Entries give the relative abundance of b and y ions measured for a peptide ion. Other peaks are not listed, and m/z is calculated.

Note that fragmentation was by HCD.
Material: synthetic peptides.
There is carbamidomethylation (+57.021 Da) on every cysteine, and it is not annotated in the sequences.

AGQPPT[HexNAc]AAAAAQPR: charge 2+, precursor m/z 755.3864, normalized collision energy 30
129.066 = 3 = b2 | 175.119 = 1 = y1 | 257.124 = 7 = b3 | 272.172 = 3 = y2 | 354.177 = 3 = b4 | 400.230 = 2 = y3 | 471.267 = 2 = y4 | 542.305 = 2 = y5 |
613.342 = 5 = y6 | 627.328 = 24 = y11^2 | 684.379 = 7 = y7 | 755.357 = 100 = b6 | 1156.596 = 2 = y10 | 1253.648 = 5 = y11

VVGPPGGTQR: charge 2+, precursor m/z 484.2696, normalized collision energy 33
175.119 = 14 = y1 | 199.144 = 14 = b2 | 256.166 = 4 = b3 | 303.178 = 15 = y2 | 308.164 = 14 = y6^2 | 356.690 = 46 = y7^2 | 385.201 = 5 = y8^2 | 404.225 = 1 = y3 |
461.247 = 4 = y4 | 518.268 = 12 = y5 | 615.321 = 100 = y6 | 712.374 = 15 = y7 | 769.395 = 97 = y8 | 868.464 = 5 = y9

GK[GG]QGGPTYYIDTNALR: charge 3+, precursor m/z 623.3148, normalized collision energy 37
175.119 = 22 = y1 | 288.203 = 6 = y2 | 300.167 = 6 = b2 | 359.240 = 8 = y3 | 428.225 = 8 = b3 | 473.283 = 10 = y4 | 485.247 = 3 = b4 | 542.268 = 8 = b5 |
574.331 = 63 = y5 | 689.358 = 100 = y6 | 740.369 = 11 = b7 | 802.442 = 63 = y7 | 903.432 = 14 = b8 | 965.505 = 36 = y8 | 1066.495 = 6 = b9 | 1128.568 = 9 = y9

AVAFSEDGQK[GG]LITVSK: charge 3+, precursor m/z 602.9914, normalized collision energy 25
147.113 = 1 = y1 | 171.113 = 28 = b2 | 234.145 = 7 = y2 | 242.150 = 9 = b3 | 333.213 = 3 = y3 | 434.261 = 10 = y4 | 451.787 = 1 = y7^2 | 544.327 = 3 = y9^2 |
547.345 = 5 = y5 | 601.841 = 2 = y10^2 | 660.429 = 5 = y6 | 666.362 = 4 = y11^2 | 709.878 = 26 = y12^2 | 783.412 = 30 = y13^2 | 818.931 = 100 = y14^2 | 868.465 = 2 = y15^2 |
902.567 = 2 = y7 | 1087.647 = 3 = y9 | 1202.674 = 2 = y10

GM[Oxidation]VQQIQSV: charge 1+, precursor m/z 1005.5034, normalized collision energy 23
205.064 = 3 = b2 | 304.133 = 3 = b3 | 333.177 = 3 = y3 | 432.191 = 10 = b4 | 446.261 = 2 = y4 | 560.250 = 37 = b5 | 574.320 = 14 = y5 | 673.334 = 100 = b6 |
702.378 = 11 = y6 | 801.392 = 49 = b7 | 888.424 = 35 = b8

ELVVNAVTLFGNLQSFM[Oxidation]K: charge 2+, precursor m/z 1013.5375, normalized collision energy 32
147.113 = 4 = y1 | 243.134 = 100 = b2 | 294.148 = 21 = y2 | 342.202 = 90 = b3 | 441.217 = 12 = y3 | 441.271 = 16 = b4 | 528.249 = 47 = y4 | 555.314 = 9 = b5 |
626.351 = 59 = b6 | 656.307 = 23 = y5 | 725.419 = 13 = b7 | 769.391 = 15 = y6 | 826.467 = 7 = b8 | 883.434 = 16 = y7 | 939.551 = 5 = b9 | 940.456 = 71 = y8 |
1086.619 = 2 = b10 | 1087.524 = 62 = y9 | 1200.608 = 28 = y10 | 1301.656 = 57 = y11 | 1400.724 = 19 = y12 | 1471.761 = 8 = y13 | 1585.804 = 10 = y14

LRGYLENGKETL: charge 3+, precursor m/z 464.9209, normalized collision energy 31
132.102 = 23 = y1 | 233.150 = 4 = y2 | 270.192 = 6 = b2 | 327.214 = 6 = b3 | 452.243 = 4 = y8^2 | 490.277 = 100 = b4 | 547.309 = 16 = y5 | 580.807 = 8 = b10^2 |
603.361 = 65 = b5 | 631.330 = 7 = b11^2 | 661.352 = 18 = y6 | 732.404 = 35 = b6 | 790.394 = 4 = y7 | 846.447 = 5 = b7 | 903.478 = 10 = y8

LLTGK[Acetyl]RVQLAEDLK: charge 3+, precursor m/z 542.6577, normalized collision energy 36
147.113 = 50 = y1 | 227.175 = 26 = b2 | 260.197 = 77 = y2 | 375.224 = 14 = y3 | 504.266 = 8 = y4 | 575.304 = 12 = y5 | 621.364 = 6 = y10^2 | 649.875 = 29 = y11^2 |
688.388 = 7 = y6 | 700.399 = 100 = y12^2 | 756.941 = 23 = y13^2 | 816.446 = 2 = y7 | 915.515 = 3 = y8 | 938.578 = 1 = b8 | 1366.769 = 3 = b12